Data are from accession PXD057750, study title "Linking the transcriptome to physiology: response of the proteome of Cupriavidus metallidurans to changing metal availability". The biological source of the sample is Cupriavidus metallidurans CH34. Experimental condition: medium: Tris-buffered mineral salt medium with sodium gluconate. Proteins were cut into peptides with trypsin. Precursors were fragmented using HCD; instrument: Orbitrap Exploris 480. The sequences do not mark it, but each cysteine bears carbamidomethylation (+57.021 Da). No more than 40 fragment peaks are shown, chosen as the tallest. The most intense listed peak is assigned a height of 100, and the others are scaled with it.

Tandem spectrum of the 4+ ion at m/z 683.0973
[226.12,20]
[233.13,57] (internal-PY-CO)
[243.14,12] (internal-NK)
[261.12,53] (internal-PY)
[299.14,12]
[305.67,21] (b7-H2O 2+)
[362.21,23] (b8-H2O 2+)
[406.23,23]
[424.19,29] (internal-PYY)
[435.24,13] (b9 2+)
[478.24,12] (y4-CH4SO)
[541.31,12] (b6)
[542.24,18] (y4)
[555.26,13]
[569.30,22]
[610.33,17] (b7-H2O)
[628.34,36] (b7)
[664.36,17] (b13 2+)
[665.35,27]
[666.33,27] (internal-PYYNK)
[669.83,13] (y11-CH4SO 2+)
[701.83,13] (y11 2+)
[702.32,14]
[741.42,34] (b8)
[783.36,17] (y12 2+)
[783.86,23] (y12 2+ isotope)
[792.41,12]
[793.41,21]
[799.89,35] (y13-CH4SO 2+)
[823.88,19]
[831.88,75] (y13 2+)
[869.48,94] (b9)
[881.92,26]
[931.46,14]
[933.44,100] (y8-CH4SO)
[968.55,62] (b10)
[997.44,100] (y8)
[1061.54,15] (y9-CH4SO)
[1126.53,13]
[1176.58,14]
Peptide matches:
#1 KVGANASLQVVPYYNKPTQEGM[Oxidation]YR - 90%
Precursor mass error: -1.5 ppm; Taxon: Cupriavidus metallidurans; Precursor neutral mass: 2728.360 Da